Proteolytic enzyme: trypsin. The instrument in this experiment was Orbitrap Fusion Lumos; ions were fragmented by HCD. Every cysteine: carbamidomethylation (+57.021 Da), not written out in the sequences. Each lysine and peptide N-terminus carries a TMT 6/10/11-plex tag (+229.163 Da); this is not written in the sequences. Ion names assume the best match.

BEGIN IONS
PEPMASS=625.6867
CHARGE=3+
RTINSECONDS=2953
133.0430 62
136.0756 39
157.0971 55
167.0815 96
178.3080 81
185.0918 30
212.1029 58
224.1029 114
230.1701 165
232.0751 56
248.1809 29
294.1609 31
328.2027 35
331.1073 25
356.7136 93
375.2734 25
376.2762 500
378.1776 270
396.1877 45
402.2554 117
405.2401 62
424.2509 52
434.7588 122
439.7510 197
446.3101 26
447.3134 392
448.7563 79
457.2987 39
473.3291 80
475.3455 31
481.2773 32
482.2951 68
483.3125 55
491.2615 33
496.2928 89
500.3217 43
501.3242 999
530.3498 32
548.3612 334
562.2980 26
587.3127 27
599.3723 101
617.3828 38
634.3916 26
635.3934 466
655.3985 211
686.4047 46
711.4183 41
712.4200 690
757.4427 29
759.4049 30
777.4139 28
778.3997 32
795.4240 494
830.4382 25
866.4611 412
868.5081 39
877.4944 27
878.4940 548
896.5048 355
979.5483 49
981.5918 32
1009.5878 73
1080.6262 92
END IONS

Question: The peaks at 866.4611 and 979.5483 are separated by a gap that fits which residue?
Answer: The residue matching the gap of 113.0872 is leucine or isoleucine (L/I), residue mass 113.0841.

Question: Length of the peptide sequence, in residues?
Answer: Residues: 15.

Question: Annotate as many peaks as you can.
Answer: y1 +K = 376.2762, y2 +A = 447.3134, y3 +T = 548.3612, y4 +S = 635.3934, y5 +C = 795.4240, y6 +A = 866.4611, y7 +I = 979.5483, b2 +AT = 402.2554, b3 +V = 501.3242, b5 +PG = 655.3985, b6 +G = 712.4200, b8 +PS = 896.5048, b9 +I = 1009.5878, b10 +A = 1080.6262, y3-H2O = 530.3498, y4-H2O = 617.3828, y5-H2O = 777.4139, y5-NH3 = 778.3997, b3-H2O = 483.3125, b8-H2O = 878.4940, a3 = 473.3291, a8 = 868.5081, a9 = 981.5918, internal PS-CO = 157.0971, internal PS-H2O = 167.0815, internal PS = 185.0918, internal PGG = 212.1029, internal AC = 232.0751, internal PGGPS = 396.1877, immonium C(cam) = 133.0430, tag ion = 230.1701

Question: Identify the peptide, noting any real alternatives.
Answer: {"ATVPGGPSIACSTAK": 0.99}

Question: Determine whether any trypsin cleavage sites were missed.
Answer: It has none.

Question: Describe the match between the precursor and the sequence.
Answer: That is an error of +2.4 ppm, since the calculated m/z is 625.6852.

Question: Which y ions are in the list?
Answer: y1, y2, y3, y4, y5, y6 and y7.